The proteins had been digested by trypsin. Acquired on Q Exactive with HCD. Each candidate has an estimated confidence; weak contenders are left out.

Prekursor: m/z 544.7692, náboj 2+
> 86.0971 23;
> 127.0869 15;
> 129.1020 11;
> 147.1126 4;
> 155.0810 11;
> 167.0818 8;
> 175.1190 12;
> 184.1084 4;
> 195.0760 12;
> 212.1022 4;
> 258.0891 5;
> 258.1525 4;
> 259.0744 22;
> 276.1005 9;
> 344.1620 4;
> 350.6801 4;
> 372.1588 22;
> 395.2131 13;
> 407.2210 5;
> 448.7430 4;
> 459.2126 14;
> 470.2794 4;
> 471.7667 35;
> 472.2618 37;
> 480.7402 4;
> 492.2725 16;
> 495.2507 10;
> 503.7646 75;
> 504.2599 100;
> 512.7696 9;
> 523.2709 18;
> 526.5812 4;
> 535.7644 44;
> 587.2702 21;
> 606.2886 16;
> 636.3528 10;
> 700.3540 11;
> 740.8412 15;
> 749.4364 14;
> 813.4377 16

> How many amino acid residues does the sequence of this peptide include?
8 residues long.

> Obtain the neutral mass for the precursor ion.
1087.524 Da [(m/z − 1.00728) × 2].

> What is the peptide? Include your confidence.
QM(+15.99)LLQHM(+15.99)R, 0.99

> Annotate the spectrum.
175.1190 [y1], 459.2126 [y3], 587.2702 [y4], 700.3540 [y5], 350.6801 [y5(2+)], 813.4377 [y6], 407.2210 [y6(2+)], 480.7402 [y7(2+)], 276.1005 [b2], 395.2131 [y3-CH4SO], 523.2709 [y4-CH4SO], 636.3528 [y5-CH4SO], 749.4364 [y6-CH4SO], 448.7430 [y7-CH4SO(2+)], 212.1022 [b2-CH4SO], 258.0891 [b2-H2O], 259.0744 [b2-NH3], 372.1588 [b3-NH3], 512.7696 [parent-CH4SO(2+)], 535.7644 [parent-H2O(2+)], 86.0971 [imm(L/I)]

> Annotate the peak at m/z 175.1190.
The peak at m/z 175.1190 is the ion y1, which here means the last residue (R), charge 1+.

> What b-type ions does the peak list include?
b2.

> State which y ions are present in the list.
y1, y3, y4, y5, y6 and y7.